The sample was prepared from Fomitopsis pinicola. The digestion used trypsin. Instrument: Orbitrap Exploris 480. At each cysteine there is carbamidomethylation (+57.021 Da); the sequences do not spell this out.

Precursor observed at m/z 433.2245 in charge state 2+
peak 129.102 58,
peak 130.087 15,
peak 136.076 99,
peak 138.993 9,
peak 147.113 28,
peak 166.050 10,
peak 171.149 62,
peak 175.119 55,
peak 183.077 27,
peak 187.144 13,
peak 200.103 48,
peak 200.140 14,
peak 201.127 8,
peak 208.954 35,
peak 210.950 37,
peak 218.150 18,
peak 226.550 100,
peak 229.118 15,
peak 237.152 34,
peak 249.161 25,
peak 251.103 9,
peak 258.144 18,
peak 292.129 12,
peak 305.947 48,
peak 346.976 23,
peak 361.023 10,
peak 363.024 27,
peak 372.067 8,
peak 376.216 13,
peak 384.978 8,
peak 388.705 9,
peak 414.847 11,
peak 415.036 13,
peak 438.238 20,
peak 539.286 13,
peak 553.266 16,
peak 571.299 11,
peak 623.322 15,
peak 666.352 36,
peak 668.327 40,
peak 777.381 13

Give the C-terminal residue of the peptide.
K (lysine).

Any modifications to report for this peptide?
Nope.

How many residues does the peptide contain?
7 residues long.

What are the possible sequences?
AQIDYQK (confidence 0.95)

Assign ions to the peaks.
  147.113 y1
  438.238 y3
  553.266 y4
  666.352 y5
  200.103 b2
  129.102 y1-H2O
  130.087 y1-NH3
  258.144 y2-NH3
  777.381 y6-NH3
  388.705 y6-H2O^2
  183.077 b2-NH3
  136.076 immonium Y

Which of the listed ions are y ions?
y1, y3, y4 and y5.

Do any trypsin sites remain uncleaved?
No missed cleavages.

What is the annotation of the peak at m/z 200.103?
At m/z 200.103 the ion is b2, which denotes the first 2 residues (AQ), charge 1+.